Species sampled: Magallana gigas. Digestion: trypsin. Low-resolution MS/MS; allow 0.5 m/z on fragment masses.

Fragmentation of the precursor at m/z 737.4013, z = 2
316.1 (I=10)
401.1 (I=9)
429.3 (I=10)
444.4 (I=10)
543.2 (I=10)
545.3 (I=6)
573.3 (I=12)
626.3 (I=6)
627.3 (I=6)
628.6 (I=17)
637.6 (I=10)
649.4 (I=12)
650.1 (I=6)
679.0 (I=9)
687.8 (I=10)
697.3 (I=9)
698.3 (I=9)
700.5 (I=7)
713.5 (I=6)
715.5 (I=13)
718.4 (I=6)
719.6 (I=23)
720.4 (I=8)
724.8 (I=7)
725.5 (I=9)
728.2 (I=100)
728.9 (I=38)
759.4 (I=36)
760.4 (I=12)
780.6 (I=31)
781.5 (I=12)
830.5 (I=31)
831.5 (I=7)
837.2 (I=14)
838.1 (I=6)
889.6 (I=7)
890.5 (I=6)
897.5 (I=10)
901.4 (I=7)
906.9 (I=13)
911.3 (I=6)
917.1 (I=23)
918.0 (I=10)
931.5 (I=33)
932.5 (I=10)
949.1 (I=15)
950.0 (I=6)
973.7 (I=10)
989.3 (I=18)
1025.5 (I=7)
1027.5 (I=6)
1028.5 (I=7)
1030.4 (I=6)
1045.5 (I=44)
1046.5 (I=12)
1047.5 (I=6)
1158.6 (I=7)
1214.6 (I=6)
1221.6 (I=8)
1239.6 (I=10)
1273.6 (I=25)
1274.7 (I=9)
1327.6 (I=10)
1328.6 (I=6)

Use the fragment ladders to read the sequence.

Since the precursor at m/z 737.4013 has charge 2+, its neutral mass is 1472.788 Da.

The y ladder begins at 19.018 (water plus a proton) and is read from the C-terminus:
y? 444.4: +425.4 = residues not identified by this step
y? 573.3: +128.9 = E
y? 759.4: +186.1 = W
y? 830.5: +71.1 = A
y? 931.5: +101.0 = T
y? 1045.5: +114.0 = N
y? 1158.6: +113.1 = L/I
y? 1273.6: +115.0 = D
The whole peptide (MH+) lies 200.2 above the last y ion, matching tentatively A + E, or L/I + S, or T + V, order unknown

b series (read from the N-terminus; start 1.007, a proton):
b? 316.1: +315.1 = tentatively E + W, order unknown
b? 429.3: +113.2 = L/I
b? 543.2: +113.9 = N
b? 715.5: +172.3 = tentatively A + T, or D + G, order unknown
b? 901.4: +185.9 = W
b? 1030.4: +129.0 = E
b? 1214.6: +184.2 = tentatively A + L/I, or P + S, order unknown
b? 1327.6: +113.0 = L/I
What is left from the last b ion to MH+ less water: 128.2 = K/Q

What the steps support is [gap 200.2]DLNTAWE[gap 184.2]L(K/Q); they leave the rest open. I and L are not distinguished.

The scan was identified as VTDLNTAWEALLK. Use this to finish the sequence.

- VT: calculated 200.116, observed 200.2
- AL: calculated 184.121, observed 184.2
Calculated mass 1472.787 Da; observed 1472.788 Da.

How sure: 0.99
What each peak is: parent-H2O^2 728.2 | y_9 1045.5 | y_6 759.4 | y_8 931.5 | y_7 830.5 | y_11 1273.6 | b_7 715.5 | y_5 573.3 | y_6+i 760.4 | y_9+i 1046.5 | b_3 316.1 | y_8+i 932.5 | b_4 429.3 | y_12^2 687.8 | b_5 543.2 | y_4 444.4 | b_12 1327.6 | y_11^2 637.6 | b_7-NH3 698.3 | y_11+i 1274.7 | b_7-H2O 697.3 | a_4 401.1 | y_12-H2O^2 679.0 | y_10 1158.6 | y_9-NH3 1028.5 | y_7+i 831.5 | b_8 901.4 | y_9-H2O 1027.5 | b_6-H2O 626.3 | b_11 1214.6 | b_9 1030.4 | b_12+i 1328.6